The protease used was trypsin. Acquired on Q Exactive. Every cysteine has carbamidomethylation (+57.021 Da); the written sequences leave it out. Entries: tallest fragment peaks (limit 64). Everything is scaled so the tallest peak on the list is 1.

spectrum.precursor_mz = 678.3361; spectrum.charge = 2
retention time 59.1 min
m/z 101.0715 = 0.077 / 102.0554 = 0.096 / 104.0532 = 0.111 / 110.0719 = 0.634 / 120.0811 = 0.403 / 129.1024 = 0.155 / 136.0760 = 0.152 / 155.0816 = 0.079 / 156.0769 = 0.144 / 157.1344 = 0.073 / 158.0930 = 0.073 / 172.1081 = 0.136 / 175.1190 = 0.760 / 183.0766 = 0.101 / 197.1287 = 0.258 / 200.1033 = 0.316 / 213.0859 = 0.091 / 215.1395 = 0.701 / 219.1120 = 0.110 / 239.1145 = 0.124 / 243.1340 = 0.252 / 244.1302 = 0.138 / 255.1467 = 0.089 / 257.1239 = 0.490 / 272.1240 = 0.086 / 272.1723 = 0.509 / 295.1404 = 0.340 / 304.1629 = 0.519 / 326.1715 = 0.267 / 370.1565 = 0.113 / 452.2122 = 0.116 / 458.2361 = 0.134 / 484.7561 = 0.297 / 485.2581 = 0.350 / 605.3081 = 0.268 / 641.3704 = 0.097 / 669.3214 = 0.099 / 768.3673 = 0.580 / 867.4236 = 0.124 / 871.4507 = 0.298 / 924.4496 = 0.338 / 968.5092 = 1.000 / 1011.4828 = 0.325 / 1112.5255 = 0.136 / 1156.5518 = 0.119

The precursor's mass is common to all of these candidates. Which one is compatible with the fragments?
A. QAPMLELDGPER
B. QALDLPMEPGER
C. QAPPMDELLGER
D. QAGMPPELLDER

Answer D: QAGMPPELLDER. Matched b and y fragment ions: 5 for A, 5 for B, 4 for C and 7 for D.

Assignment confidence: 95%
Annotated peaks: a(1) = 101.0715, immonium E = 102.0554, immonium M = 104.0532, y(1)-NH3 = 158.0930, a(2) = 172.1081, y(1) = 175.1190, b(2)-NH3 = 183.0766, b(2) = 200.1033, internal-EL-CO = 215.1395, b(3)-H2O = 239.1145, internal-EL = 243.1340, b(3) = 257.1239, y(2) = 304.1629, b(4)-H2O = 370.1565, y(8)²⁺ = 484.7561, y(8)²⁺+i = 485.2581, y(11)-H2O²⁺ = 605.3081, parent-H2O²⁺ = 669.3214, y(7) = 871.4507, y(8) = 968.5092